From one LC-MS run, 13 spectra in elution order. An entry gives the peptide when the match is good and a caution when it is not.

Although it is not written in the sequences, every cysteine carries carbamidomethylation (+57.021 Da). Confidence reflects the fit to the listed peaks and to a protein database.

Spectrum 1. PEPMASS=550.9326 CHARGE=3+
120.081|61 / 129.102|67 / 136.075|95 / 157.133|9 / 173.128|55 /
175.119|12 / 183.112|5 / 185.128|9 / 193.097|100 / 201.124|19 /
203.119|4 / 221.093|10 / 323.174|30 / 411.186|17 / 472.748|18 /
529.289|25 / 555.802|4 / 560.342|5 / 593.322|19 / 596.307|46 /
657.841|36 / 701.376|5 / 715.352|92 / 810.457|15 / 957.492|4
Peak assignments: 175.119 is y1 +R, 323.174 is y5++, 472.748 is y8++ +LAD, 529.289 is y9++ +L, 593.322 is y10++ +Q, 657.841 is y11++ +E, 715.352 is y12++ +D, 221.093 is b2 +GY, 193.097 is a2, 157.133 is internal LA-CO, 185.128 is internal LA, 136.075 is imm(Y)
Candidate: GYDEQLLADQGRER at M+1
Confidence: very high
Could also be: n/a
Chemical formula: C68H108N22O26 | Organism: Pseudomonas putida

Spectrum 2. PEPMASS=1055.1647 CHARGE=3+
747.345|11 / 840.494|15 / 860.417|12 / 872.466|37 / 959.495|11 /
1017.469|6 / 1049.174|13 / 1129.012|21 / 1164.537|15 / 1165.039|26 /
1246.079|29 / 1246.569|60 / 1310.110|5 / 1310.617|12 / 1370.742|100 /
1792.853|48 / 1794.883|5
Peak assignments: 1129.012 is y19++, 1164.537 is y20++ +A, 1246.079 is y21++ +Y, 1310.110 is y22++ +K, 1049.174 is p-NH3+++, 1165.039 is y20++ isotope, 1310.617 is y22++ isotope
Candidate: IAETEKYAHVTFFFSGGREEPFEGEER at M+1
Confidence: low
Could also be: n/a

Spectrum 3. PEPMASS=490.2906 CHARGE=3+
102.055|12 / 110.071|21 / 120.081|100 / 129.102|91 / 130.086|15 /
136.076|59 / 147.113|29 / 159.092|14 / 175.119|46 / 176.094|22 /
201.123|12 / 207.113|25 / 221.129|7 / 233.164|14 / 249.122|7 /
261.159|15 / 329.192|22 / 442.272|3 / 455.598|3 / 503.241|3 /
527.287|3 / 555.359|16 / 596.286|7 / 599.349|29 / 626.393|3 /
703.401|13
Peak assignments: 175.119 is y1 +R, 329.192 is y3 +PG, 442.272 is y4 +I, 555.359 is y5 +L, 626.393 is y6 +A, 527.287 is b5
Candidate: QADIVITTALIPGR at M+1
Confidence: high
Could also be: n/a
Chemical formula: C65H114N18O20 | Organism: Pseudomonas putida

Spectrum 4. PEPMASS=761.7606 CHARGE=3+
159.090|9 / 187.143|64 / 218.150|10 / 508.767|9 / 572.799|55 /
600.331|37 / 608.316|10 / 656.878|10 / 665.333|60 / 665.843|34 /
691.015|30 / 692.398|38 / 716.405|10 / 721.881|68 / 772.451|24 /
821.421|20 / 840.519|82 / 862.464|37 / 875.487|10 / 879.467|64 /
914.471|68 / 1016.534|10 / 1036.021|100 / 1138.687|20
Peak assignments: 218.150 is y2 +AK, 840.519 is y8, 1138.687 is y11 +ANL, 716.405 is b6, 879.467 is b7 +Y, 1016.534 is b8 +H, 508.767 is b8++, 572.799 is b9++ +Q, 608.316 is b10++ +A, 665.333 is b11++ +N, 721.881 is b12++ +L, 862.464 is b15++ +PIA
Candidate: RADFILYHQANLPIAVIEAK at M+1
Confidence: high
Could also be: n/a
Chemical formula: C106H168N28O28 | Organism: Pseudomonas putida

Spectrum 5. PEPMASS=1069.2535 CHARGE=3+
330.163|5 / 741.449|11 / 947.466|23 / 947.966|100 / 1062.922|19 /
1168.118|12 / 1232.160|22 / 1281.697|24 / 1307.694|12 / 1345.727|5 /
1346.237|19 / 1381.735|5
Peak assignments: 1307.694 is y11, 1232.160 is y22++, 1281.697 is y23++ +V, 1345.727 is y24++ +K, 330.163 is b3 +LSE, 741.449 is b7, 1062.922 is p-NH3+++, 1346.237 is y24++ isotope
Candidate: LSELAKVEGDVISVQSLKDANVINQHIQR at M+2
Confidence: low
Could also be: n/a

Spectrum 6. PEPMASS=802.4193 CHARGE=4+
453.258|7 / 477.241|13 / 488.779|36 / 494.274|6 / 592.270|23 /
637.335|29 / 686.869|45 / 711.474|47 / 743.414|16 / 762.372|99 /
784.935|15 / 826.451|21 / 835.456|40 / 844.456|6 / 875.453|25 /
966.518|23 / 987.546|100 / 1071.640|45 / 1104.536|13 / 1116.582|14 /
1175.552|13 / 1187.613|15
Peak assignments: 477.241 is y4, 592.270 is y5 +D, 762.372 is y7 +GL, 875.453 is y8 +L, 1104.536 is y10 +ND, 1175.552 is y11 +A, 637.335 is b11++, 686.869 is b12++ +V, 743.414 is b13++ +L, 844.456 is b15++ +TT, 966.518 is b17++ +PF, 784.935 is b14-H2O++, 835.456 is b15-H2O++
Candidate: IEQGRHPVVEQVLTTPFVANDLGLDNSTR at M+1
Confidence: high
Could also be: n/a
Chemical formula: C139H225N41O46 | Organism: Pseudomonas putida

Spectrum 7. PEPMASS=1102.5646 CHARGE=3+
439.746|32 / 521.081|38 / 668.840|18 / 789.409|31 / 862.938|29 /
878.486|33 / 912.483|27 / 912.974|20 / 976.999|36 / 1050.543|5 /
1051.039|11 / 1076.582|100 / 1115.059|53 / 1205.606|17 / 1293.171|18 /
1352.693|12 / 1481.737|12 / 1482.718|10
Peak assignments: 878.486 is y8, 439.746 is y8++, 1076.582 is y10 +PT, 1205.606 is y11 +E, 1352.693 is y12 +F, 1481.737 is y13 +E, 668.840 is b12++, 789.409 is b14++ +LQ, 862.938 is b15++ +F, 912.483 is b16++ +V, 976.999 is b17++ +E, 1050.543 is b18++ +F, 1115.059 is b19++ +E, 1051.039 is b18++ isotope
Candidate: RIQFSQHGGPEVLQFVEFEPTPPGPQQVR at M+1
Confidence: high
Could also be: n/a
Chemical formula: C150H226N42O43 | Organism: Pseudomonas putida

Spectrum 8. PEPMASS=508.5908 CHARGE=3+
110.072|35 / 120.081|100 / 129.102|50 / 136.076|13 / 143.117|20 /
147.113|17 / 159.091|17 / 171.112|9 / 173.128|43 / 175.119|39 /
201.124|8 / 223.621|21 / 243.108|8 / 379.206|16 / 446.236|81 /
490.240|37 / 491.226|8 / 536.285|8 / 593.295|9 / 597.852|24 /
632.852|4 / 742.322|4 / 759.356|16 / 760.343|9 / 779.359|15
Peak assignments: 175.119 is y1 +R, 446.236 is y4 +PSS, 223.621 is y4++, 593.295 is y5 +F, 779.359 is y7 +GE, 171.112 is b2 +AV, 143.117 is a2, 173.128 is internal SL-CO, 201.124 is internal SL, 120.081 is imm(F)
Candidate: AVLESLMGEFPSSR at M+1
Confidence: high
Could also be: n/a
Chemical formula: C66H107N17O22S | Organism: Pseudomonas putida

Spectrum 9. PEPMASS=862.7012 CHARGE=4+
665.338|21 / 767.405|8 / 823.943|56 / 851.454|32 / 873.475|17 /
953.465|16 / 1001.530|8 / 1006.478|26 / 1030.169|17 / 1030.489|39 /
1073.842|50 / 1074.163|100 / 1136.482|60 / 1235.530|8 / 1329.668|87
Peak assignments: 1329.668 is y11, 665.338 is y11++, 767.405 is b16++, 823.943 is b17++ +I, 873.475 is b18++ +V, 1030.489 is y8-H2O
Candidate: TAVIKDGELHVQAGGGIVADSVPALEWEETINK at M+1
Confidence: low
Could also be: n/a

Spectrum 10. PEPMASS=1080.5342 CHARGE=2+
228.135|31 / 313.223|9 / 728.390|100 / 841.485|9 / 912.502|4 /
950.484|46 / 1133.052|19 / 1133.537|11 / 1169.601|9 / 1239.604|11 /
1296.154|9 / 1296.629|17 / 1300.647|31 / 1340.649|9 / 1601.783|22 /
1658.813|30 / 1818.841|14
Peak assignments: 728.390 is y6, 841.485 is y7 +L, 912.502 is y8 +A, 1169.601 is y10 +EQ, 1300.647 is y11 +M, 1601.783 is y14 +PGF, 1658.813 is y15 +G, 1818.841 is y16 +C, 228.135 is b3 +VGA
Candidate: VGAICGPGFMEQALPIDVER at M+1
Confidence: high
Could also be: n/a
Chemical formula: C94H151N25O29S2 | Organism: Pseudomonas putida

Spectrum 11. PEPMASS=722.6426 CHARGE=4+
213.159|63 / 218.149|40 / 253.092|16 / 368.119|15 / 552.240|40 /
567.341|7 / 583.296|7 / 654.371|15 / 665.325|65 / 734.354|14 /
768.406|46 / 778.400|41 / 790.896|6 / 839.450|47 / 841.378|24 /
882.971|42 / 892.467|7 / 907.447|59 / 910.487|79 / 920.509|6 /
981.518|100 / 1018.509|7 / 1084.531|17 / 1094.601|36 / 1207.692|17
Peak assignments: 567.341 is y5, 654.371 is y6 +S, 768.406 is y7 +N, 839.450 is y8 +A, 910.487 is y9 +A, 981.518 is y10 +A, 1094.601 is y11 +I, 1207.692 is y12 +L, 213.159 is b2 +VL, 1084.531 is b9, 790.896 is b14++, 892.467 is y9-H2O
Candidate: VLEEEVRNDPQVTAVLIAAANSAALHR at M+1
Confidence: high
Could also be: n/a
Chemical formula: C124H208N38O41 | Organism: Pseudomonas putida

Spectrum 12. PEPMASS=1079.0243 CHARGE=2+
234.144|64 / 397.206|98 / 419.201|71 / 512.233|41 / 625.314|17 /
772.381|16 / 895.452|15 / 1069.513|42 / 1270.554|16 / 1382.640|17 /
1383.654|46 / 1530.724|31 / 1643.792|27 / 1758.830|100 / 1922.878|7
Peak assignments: 234.144 is y2 +SK, 397.206 is y3 +Y, 512.233 is y4 +D, 625.314 is y5 +L, 772.381 is y6 +F, 419.201 is b3 +RFD, 1382.640 is b12, 1383.654 is b12 isotope
Candidate: RFDQFSLSACGLFLDYSK at M+3
Confidence: high
Could also be: n/a
Chemical formula: C98H144N24O29S

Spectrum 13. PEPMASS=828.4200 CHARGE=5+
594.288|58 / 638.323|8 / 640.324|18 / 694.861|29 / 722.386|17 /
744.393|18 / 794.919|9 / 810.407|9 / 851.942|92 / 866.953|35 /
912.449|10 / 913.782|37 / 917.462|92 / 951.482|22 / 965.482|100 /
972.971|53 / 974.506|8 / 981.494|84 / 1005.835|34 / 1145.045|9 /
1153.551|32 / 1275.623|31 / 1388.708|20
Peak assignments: 912.449 is y9, 1275.623 is y12 +SYI, 638.323 is y12++, 1388.708 is y13 +L, 694.861 is y13++, 744.393 is y14++ +V, 794.919 is y15++ +T, 851.942 is y16++ +N, 917.462 is y17++ +M, 981.494 is y18++ +Q, 1153.551 is y21++ +DTQ, 640.324 is b6, 965.482 is b9 +PLD, 810.407 is b16++, 866.953 is b17++ +L, 972.971 is y18-NH3++, 1145.045 is y21-NH3++, 594.288 is internal PGNPLD
Candidate: GWKPGNPLDPQTTVGALVDTQQMNTVLSYIEAGHKDGAK at M+1
Confidence: high
Could also be: n/a
Chemical formula: C181H286N50O59S | Organism: Pseudomonas putida

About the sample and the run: The sample was sourced from Pseudomonas putida KT2440. Recorded for this sample: strain: PaW85 (KT2440 isogenic); material: whole cells; genotype: rluA deletion; medium: M9 glucose + casamino acids; time: mid-log phase. Protein cleavage by trypsin. The peptides were measured on LTQ Orbitrap XL.